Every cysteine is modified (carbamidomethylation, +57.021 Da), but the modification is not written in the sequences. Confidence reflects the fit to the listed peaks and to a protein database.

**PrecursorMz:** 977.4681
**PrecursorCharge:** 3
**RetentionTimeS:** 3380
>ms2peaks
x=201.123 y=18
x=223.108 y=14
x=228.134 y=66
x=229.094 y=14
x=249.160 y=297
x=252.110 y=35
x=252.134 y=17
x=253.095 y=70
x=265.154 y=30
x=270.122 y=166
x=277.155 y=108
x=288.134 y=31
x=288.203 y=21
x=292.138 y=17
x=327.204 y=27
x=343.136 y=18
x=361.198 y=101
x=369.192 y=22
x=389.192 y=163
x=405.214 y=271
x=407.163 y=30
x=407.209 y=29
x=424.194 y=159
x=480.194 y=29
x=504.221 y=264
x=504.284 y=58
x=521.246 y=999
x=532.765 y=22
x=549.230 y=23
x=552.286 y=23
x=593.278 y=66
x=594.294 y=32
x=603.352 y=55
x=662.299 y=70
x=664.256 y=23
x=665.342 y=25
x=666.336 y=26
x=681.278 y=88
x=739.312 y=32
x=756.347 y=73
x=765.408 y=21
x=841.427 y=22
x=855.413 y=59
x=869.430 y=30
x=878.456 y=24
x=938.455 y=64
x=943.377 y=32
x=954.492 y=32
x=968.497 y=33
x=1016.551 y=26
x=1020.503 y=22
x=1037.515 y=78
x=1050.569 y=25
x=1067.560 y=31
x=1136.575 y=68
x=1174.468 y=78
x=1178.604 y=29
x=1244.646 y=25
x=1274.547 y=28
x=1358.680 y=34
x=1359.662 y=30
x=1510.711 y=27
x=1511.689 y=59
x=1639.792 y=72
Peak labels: y2 at 270.12; y4 at 424.19; y5 at 521.25; y6 at 681.28; y8 at 943.38; y11 at 1174.47; b2 at 277.16; b3 at 405.21; b4 at 504.28; b5 at 603.35; b8 at 1016.55; b10 at 1244.65; b11 at 1358.68; y2-H2O at 252.11; y2-NH3 at 253.10; y4-NH3 at 407.16; y5-NH3 at 504.22; y6-NH3 at 664.26; a2 at 249.16; IS internal at 201.12; QV internal at 228.13; NN internal at 229.09; PPG internal at 252.13; PGH internal at 292.14; QVV internal at 327.20; NNN internal at 343.14; PPGH internal at 389.19; HNNN internal at 480.19
Peptide: YIQVVYLHNNNISVVGSSDFCPPGHN
Posterior probability: 0.99
Could also be: none
Explained intensity: 70%
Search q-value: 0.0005
Source protein: Decorin (DCN, P07585)
Protein's organism: Homo sapiens
Measured neutral mass: 2929.382 Da
Cleavage: one end was not made by the enzyme

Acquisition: Biological source: Homo sapiens. Experimental condition: material: skin, hip. Protease: trypsin. MS instrument: LTQ Orbitrap Velos.